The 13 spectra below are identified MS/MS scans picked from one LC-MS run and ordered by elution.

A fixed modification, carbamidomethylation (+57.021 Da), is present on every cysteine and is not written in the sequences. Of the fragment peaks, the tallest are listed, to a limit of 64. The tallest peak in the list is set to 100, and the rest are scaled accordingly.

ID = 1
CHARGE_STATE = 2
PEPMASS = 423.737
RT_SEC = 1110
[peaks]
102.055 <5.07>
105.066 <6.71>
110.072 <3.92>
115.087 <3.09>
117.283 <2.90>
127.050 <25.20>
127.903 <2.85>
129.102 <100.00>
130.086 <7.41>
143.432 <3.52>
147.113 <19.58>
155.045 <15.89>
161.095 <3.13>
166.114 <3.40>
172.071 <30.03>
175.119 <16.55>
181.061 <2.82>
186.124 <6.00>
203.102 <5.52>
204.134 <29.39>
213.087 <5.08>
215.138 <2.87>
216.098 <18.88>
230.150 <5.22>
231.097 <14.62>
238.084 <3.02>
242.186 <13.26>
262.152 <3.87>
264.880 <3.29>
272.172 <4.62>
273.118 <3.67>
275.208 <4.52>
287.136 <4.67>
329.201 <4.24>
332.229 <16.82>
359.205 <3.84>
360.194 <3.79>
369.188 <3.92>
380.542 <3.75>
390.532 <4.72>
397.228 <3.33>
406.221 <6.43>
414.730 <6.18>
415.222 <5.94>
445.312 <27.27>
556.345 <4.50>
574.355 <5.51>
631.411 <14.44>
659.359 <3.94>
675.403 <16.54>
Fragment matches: 129.10 (y1-H2O+), 172.07 (b2+), 204.13 (y2+), 445.31 (y4+), 147.11 (y1+), 332.23 (y3+), 675.40 (y6+), 155.05 (b2-NH3+), 130.09 (y1-NH3+), 414.73 (p-H2O++), 186.12 (y2-H2O+), 415.22 (p-NH3++), 574.36 (y5+), 102.06 (Imm-E), 556.35 (y5-H2O+), 329.20 (y6-H2O++), 273.12 (b3+)
Top hit: GNTELKGK, probability 99%
PTMs: none
Monoisotopic mass: 845.4607 Da
Matched intensity: 59%
Bond coverage: 6 of 7

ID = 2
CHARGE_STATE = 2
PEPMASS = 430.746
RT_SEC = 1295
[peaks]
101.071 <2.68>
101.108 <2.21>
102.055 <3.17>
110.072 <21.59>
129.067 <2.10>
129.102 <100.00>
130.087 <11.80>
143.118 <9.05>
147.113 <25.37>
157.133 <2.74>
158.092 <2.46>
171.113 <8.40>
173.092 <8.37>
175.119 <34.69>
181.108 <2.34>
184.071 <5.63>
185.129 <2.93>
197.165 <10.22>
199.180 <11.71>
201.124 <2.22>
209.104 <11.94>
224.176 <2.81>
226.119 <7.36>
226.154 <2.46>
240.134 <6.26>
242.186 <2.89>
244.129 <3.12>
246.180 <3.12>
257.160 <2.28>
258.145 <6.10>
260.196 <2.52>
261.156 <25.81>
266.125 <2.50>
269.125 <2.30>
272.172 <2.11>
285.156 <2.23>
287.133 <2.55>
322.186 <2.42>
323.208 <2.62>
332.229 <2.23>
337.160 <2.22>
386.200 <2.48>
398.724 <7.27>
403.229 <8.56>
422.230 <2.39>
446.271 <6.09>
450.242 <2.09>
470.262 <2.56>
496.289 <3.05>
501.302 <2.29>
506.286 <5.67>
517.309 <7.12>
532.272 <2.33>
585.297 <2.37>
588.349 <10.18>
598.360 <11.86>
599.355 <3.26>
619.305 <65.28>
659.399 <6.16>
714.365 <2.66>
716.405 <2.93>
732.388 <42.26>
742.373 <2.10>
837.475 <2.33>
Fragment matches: 619.31 (y5+), 732.39 (y6+), 175.12 (y1+), 403.23 (y3+), 102.06 (Imm-E), 242.19 (b2+), 224.18 (b2-H2O+), 287.13 (y2-NH3+), 386.20 (y3-NH3+), 158.09 (y1-NH3+), 422.23 (p-NH3++), 532.27 (y4+), 101.11 (a1+)
Top hit: KLSEVER, probability 98%
PTMs: none
Monoisotopic mass: 859.4763 Da
Matched intensity: 30%
Bond coverage: 5 of 6

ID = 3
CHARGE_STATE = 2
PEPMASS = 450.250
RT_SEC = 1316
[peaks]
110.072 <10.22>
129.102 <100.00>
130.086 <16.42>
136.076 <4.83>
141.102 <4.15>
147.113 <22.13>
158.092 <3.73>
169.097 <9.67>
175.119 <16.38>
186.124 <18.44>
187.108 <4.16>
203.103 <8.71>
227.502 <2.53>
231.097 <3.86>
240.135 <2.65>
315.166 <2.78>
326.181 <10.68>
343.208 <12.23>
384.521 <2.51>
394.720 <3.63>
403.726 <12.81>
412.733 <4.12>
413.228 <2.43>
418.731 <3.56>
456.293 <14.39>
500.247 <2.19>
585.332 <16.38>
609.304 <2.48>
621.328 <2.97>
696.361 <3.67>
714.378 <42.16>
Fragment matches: 714.38 (y6+), 186.12 (b2+), 175.12 (y1+), 585.33 (y5+), 456.29 (y4+), 343.21 (y3+), 326.18 (y3-NH3+), 169.10 (b2-NH3+), 412.73 (y7-H2O++), 158.09 (y1-NH3+), 315.17 (b3+), 413.23 (y7-NH3++)
Top hit: GKEELPAR, probability 99%
PTMs: none
Monoisotopic mass: 898.4872 Da
Matched intensity: 42%
Bond coverage: 5 of 7

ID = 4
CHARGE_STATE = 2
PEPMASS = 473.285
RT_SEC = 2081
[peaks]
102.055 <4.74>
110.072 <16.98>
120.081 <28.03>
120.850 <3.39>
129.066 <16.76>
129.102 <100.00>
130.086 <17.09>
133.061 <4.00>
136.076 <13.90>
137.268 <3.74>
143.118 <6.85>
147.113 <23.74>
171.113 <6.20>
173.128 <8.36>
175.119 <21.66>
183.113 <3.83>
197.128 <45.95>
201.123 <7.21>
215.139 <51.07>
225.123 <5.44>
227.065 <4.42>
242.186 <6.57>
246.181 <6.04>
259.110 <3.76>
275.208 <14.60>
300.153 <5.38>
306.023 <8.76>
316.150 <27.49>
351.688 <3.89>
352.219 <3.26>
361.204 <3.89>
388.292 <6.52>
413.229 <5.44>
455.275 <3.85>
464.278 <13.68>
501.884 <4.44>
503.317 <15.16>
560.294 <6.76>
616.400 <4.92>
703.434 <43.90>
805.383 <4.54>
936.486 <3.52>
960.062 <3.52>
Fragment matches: 129.10 (y1-H2O+), 215.14 (a2+), 703.43 (y6+), 316.15 (int(SLD)), 147.11 (y1+), 130.09 (y1-NH3+), 503.32 (y4+), 275.21 (y2+), 464.28 (p-H2O++), 388.29 (y3+), 225.12 (b2-H2O+), 616.40 (y5+), 102.06 (a1+), 352.22 (y6++)
Top hit: EISLDLKK, probability 99%
PTMs: none
Monoisotopic mass: 944.5542 Da
Matched intensity: 56%
Bond coverage: 6 of 7

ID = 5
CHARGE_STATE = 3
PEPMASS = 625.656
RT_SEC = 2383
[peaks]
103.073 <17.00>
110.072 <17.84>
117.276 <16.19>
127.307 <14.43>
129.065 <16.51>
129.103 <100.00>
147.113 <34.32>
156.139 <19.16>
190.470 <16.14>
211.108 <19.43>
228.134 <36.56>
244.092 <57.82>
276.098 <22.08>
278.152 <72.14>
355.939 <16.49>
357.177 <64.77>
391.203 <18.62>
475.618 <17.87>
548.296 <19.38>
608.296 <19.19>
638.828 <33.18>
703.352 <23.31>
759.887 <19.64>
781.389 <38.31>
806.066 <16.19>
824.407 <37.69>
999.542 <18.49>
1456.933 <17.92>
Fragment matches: 129.10 (y1-H2O+), 278.15 (y2+), 357.18 (b3+), 244.09 (int(NE)), 824.41 (y14++), 228.13 (b2+), 147.11 (y1+), 638.83 (y11++), 703.35 (y12++), 759.89 (y13++), 211.11 (b2-NH3+)
Top hit: INELEAALQKKDEDMK, probability 90%
PTMs: none
Monoisotopic mass: 1873.9455 Da
Matched intensity: 61%
Bond coverage: 6 of 15

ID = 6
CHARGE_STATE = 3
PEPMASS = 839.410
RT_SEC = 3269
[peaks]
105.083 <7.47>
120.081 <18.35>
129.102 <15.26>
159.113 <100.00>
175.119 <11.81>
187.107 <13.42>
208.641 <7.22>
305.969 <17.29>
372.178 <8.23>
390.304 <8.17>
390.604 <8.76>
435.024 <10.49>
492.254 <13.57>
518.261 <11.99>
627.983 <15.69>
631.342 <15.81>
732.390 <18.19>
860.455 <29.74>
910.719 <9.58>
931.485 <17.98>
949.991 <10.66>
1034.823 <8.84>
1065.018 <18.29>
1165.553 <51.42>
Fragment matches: 159.11 (a2+), 1165.55 (y19++), 860.46 (y7+), 120.08 (Imm-F), 732.39 (y6+), 931.49 (y8+), 631.34 (y5+), 187.11 (b2+), 518.26 (y4+), 175.12 (y1+), 949.99 (y15++)
Top hit: SVSDNDIRKYEMFAQTLQQSR, probability 90%
PTMs: none
Monoisotopic mass: 2515.2125 Da
Matched intensity: 67%
Bond coverage: 8 of 20

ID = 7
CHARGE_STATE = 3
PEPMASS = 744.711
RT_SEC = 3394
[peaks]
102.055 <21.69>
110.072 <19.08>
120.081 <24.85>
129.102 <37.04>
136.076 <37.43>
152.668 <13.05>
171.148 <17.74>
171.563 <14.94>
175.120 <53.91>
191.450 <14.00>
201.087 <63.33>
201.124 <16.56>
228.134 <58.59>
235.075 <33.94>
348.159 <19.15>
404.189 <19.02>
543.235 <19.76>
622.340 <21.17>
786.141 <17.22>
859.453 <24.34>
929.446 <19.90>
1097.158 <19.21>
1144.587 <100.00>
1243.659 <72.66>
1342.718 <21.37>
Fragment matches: 1144.59 (y11+), 1243.66 (y12+), 201.09 (int(AE)), 228.13 (int(IN)), 175.12 (y1+), 235.08 (b2+), 859.45 (y8+), 102.06 (Imm-E), 1342.72 (y13+), 622.34 (y12++), 348.16 (b3+), 404.19 (y4+), 201.12 (int(SI))
Top hit: M(ox)SINAEEVVVGDLVEVKGGDR, probability 90%
PTMs: oxidation on M1
Monoisotopic mass: 2231.1104 Da
Matched intensity: 67%
Bond coverage: 8 of 20

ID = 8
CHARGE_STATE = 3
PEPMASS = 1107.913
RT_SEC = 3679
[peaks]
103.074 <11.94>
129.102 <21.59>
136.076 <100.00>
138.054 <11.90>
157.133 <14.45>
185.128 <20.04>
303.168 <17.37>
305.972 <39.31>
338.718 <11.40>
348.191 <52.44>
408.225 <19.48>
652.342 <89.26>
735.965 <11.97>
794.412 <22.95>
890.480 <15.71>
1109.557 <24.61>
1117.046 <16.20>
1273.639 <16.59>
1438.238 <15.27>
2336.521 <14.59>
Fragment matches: 136.08 (Imm-Y), 652.34 (y6+), 348.19 (b3+), 1109.56 (y11+), 794.41 (y8+), 129.10 (y1-H2O+), 185.13 (b2+), 408.23 (y4+), 1117.05 (y21++), 1438.24 (y27++), 157.13 (a2+)
Top hit: ALYVSDKLQAGTVFVNTYNKTDVAAPFGGFK, probability 90%
PTMs: none
Monoisotopic mass: 3320.7081 Da
Matched intensity: 72%
Bond coverage: 8 of 30

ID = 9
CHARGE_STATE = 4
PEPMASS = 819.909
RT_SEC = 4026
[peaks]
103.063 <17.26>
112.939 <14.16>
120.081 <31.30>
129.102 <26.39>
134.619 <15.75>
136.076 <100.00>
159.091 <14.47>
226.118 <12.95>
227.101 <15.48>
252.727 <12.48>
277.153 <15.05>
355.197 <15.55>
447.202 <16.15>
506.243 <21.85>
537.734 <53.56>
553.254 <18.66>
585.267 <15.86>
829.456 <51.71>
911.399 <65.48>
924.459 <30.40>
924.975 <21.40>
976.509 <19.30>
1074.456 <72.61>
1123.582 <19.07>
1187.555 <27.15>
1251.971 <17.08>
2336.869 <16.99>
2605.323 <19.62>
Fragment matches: 136.08 (Imm-Y), 1074.46 (b9+), 911.40 (b8+), 537.73 (b9++), 829.46 (y7+), 120.08 (Imm-F), 924.46 (y15++), 1187.56 (b10+), 129.10 (y1-H2O+), 506.24 (y4+), 2605.32 (y21-H2O+), 1123.58 (y9+), 553.25 (b5+), 447.20 (b8-H2O++), 585.27 (b10-H2O++), 355.20 (int(PEK)), 227.10 (int(EP)), 277.15 (int(YL)), 159.09 (Imm-W)
Top hit: TGWHATEQYLIEPEKIQEM(ox)FPLLNMNK, probability 90%
PTMs: oxidation on M19
Monoisotopic mass: 3275.5995 Da
Matched intensity: 81%
Bond coverage: 8 of 26

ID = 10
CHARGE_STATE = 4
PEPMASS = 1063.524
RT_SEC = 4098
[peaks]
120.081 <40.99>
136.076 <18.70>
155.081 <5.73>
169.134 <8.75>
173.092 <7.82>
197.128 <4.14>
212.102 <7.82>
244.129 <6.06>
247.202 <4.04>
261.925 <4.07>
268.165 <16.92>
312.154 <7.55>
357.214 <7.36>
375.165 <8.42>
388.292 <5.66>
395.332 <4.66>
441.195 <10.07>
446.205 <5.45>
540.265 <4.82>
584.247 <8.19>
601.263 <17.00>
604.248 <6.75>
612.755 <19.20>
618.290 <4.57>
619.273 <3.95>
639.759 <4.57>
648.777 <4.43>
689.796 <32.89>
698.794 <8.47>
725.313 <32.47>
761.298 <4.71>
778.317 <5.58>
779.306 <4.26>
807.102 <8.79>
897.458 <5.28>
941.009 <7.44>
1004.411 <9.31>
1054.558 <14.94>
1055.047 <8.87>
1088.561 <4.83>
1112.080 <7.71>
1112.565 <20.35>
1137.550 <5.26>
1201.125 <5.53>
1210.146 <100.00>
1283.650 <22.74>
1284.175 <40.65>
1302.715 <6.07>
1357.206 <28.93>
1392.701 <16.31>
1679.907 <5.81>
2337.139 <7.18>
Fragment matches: 1210.15 (y21++), 120.08 (Imm-F), 1357.21 (y23++), 1283.65 (y22++), 136.08 (Imm-Y), 601.26 (b6-NH3+), 268.17 (b3-H2O+), 1392.70 (y24++), 1054.56 (y18++), 441.20 (int(PVDE)), 1004.41 (b9+), 807.10 (y21+++), 169.13 (int(PV-CO)), 173.09 (b2+), 1112.08 (y19++), 312.15 (int(PVD)), 357.21 (b4+), 1302.72 (y11+), 244.13 (int(ATA)), 1679.91 (y14+), 155.08 (b2-H2O+), 388.29 (y3+), 778.32 (b7+), 1201.13 (y21-H2O++), 446.21 (int(IANM(ox))), 540.27 (int(PVDEV)), 761.30 (b7-NH3+), 618.29 (b6+), 197.13 (int(PV)), 619.27 (int(PEYGAT))
Top hit: ATIANM(ox)CPEYGATAAFFPVDEVSITYLVQTGRDEEKLK, probability 90%
PTMs: oxidation on M6
Monoisotopic mass: 4250.0552 Da
Matched intensity: 62%
Bond coverage: 14 of 37

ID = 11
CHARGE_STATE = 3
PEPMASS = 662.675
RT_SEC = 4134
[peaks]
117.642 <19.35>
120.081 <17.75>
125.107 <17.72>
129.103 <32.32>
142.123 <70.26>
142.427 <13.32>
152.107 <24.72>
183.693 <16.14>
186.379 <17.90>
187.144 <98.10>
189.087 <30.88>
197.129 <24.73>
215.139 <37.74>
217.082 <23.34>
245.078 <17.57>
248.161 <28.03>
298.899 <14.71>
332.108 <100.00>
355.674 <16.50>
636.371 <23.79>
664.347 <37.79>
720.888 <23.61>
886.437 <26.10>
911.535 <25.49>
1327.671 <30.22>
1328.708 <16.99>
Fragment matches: 332.11 (int(SED)), 187.14 (a2+), 664.35 (y11++), 215.14 (b2+), 129.10 (y1-H2O+), 189.09 (int(TS)), 1327.67 (y11+), 248.16 (y2+), 886.44 (y15++), 911.54 (y7+), 197.13 (b2-H2O+), 636.37 (y5+), 720.89 (y12++), 217.08 (int(SE)), 120.08 (Imm-F), 245.08 (int(ED))
Top hit: LTSEDLSDDVFKFLQTK, probability 90%
PTMs: none
Monoisotopic mass: 1984.9993 Da
Matched intensity: 72%
Bond coverage: 6 of 16

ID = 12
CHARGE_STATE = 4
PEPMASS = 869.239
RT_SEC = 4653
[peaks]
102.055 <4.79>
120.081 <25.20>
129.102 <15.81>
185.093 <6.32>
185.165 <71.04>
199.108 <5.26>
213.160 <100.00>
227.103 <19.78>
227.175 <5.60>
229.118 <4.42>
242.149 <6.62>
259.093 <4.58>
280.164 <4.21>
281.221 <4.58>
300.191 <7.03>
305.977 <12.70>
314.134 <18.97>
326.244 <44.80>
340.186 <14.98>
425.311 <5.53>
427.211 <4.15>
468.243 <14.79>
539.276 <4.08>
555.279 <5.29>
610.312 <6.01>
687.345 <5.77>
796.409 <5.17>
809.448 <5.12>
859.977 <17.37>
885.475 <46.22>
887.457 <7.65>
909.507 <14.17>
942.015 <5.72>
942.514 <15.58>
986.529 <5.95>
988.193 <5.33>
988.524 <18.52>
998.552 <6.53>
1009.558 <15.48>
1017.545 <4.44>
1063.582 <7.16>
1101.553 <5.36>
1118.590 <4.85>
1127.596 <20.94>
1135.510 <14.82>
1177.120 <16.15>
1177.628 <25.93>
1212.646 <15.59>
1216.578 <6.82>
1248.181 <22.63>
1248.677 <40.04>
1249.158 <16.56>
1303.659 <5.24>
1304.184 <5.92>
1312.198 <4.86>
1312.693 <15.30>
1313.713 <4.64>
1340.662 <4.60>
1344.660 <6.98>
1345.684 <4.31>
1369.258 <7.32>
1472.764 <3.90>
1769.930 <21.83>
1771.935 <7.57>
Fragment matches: 213.16 (b2+), 185.17 (a2+), 885.48 (y15++), 326.24 (b3+), 1248.68 (y22++ M+1), 1177.63 (y20++ M+1), 1248.18 (y22++), 1769.93 (y15+), 1127.60 (y19++), 227.10 (int(PE)), 314.13 (int(SPE)), 1177.12 (y20++), 1212.65 (y21++), 340.19 (int(PEL)), 468.24 (int(PELQ)), 887.46 (y7+), 300.19 (int(LVS)), 1344.66 (y11+), 1216.58 (y10+), 242.15 (int(LQ)), 998.55 (y17++), 185.09 (int(SP)), 610.31 (int(PELQAA)), 986.53 (y8+), 687.35 (y5+), 942.02 (y16++), 227.18 (int(LL)), 425.31 (b4+), 1101.55 (y9+), 988.19 (y26+++), 199.11 (int(PE-CO)), 1312.20 (y23++), 1118.59 (y19-H2O++), 102.06 (Imm-E), 259.09 (int(EE)), 229.12 (int(VE)), 539.28 (int(PELQA)), 1472.76 (y12+)
Top hit: VLLVSPELQAAVEEILPSLKKDDVSIYYVSR, probability 99%
PTMs: none
Monoisotopic mass: 3472.9069 Da
Matched intensity: 70%
Bond coverage: 19 of 30

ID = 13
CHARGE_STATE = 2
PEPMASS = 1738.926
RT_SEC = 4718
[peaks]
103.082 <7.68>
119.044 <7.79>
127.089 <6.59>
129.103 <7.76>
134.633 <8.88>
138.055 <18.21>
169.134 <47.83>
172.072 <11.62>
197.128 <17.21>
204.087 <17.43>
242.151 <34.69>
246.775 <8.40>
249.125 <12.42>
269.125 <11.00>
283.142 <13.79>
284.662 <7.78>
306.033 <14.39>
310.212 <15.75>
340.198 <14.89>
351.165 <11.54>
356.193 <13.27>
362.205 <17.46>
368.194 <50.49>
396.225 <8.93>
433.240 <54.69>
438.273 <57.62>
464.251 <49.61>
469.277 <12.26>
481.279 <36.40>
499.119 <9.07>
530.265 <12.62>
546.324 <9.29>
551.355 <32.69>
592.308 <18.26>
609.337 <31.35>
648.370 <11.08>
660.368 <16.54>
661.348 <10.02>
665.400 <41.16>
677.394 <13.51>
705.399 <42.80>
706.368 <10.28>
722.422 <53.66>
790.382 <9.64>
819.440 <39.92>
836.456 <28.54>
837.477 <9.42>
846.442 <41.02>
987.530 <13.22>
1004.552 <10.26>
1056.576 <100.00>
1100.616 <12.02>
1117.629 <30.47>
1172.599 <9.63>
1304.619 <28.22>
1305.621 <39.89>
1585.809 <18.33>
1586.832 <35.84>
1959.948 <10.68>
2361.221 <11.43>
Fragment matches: 1056.58 (y9+), 438.27 (int(PVLQ)), 433.24 (y4+), 722.42 (b7+), 368.19 (b4+), 464.25 (b5-NH3+), 169.13 (int(PV-CO)), 705.40 (b7-NH3+), 665.40 (int(PVLQLN)), 846.44 (y7+), 819.44 (b8-NH3+), 481.28 (b5+), 242.15 (int(LQ)), 551.36 (int(PVLQL)), 609.34 (b6+), 1117.63 (b11+), 836.46 (b8+), 1585.81 (y14+), 592.31 (b6-NH3+), 362.21 (y3+), 197.13 (int(PV)), 660.37 (y6+), 310.21 (int(PVL)), 340.20 (a4+), 283.14 (int(NPA)), 356.19 (int(QLN)), 987.53 (b10-NH3+), 530.27 (int(PFGID)), 469.28 (int(LQLN)), 1100.62 (b11-NH3+), 172.07 (b2+), 351.17 (b4-NH3+), 269.13 (b3+), 1004.55 (b10+), 546.32 (y5+), 396.23 (int(LNPA)), 129.10 (y1-H2O+)
Top hit: GNPVLQLNPALPGVFGGPYPFGIDPIWNIATNK, probability 98%
PTMs: none
Monoisotopic mass: 3475.8292 Da
Matched intensity: 77%
Bond coverage: 16 of 32

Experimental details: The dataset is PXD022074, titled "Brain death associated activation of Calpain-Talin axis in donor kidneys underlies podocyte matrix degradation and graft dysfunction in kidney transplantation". The sample under study is from Homo sapiens. The sample: run type: fraction series; material: kidney cortex biopsy, pooled; fraction: gel slice 08. Peptides were produced with trypsin as the protease. The mass spectrometer used for acquisition was Q Exactive HF.